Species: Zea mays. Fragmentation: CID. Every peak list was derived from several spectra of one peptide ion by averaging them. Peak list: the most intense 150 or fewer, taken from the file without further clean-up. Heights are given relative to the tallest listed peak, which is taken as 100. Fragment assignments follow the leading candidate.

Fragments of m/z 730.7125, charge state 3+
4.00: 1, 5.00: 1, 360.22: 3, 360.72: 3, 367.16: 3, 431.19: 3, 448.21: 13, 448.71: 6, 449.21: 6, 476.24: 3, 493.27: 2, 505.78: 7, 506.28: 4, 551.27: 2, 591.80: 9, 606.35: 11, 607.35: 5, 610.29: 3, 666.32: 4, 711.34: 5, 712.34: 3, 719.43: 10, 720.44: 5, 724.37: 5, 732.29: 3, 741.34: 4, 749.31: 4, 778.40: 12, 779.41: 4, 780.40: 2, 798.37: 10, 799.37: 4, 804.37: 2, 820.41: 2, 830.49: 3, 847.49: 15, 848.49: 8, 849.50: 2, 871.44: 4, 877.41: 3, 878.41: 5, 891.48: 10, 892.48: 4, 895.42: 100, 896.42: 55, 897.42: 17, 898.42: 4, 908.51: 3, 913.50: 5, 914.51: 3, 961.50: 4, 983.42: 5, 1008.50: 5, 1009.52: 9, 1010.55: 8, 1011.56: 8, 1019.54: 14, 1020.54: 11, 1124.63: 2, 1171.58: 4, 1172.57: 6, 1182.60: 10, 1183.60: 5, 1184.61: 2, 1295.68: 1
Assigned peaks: y4 (610.29), y5 (711.34), y6 (798.37), y7 (895.42), y7^2+ (448.21), y8 (1008.50), y13^2+ (820.41), y17^2+ (1009.52), b4 (367.16), b6 (551.27), b8 (778.40), b9 (891.48), b10 (1019.54), b11 (1182.60), b12 (1295.68), y7-H2O (877.41), internal PPALN (493.27), internal PPALNI (606.35), internal PSTYNW (749.31), y7^2+ 13C (448.71), y7^2+ 13C2 (449.21), internal PPALNI 13C (607.35), y5 13C (712.34), b8 13C (779.41), b8 13C2 (780.40), y6 13C (799.37), b9 13C (892.48), y7 13C (896.42), y7 13C2 (897.42), y7 13C3 (898.42), b10 13C (1020.54), b11 13C (1183.60), b11 13C2 (1184.61)
Proposed sequence: GDPPALNIIQYIPSTYNWK [firm]
PTMs: none
Chemical formula: C103H152N24O29
Bonds covered: 11 of 18
Order taken from the database: G1-D2, A5-L6, N7-I8, Y16-K19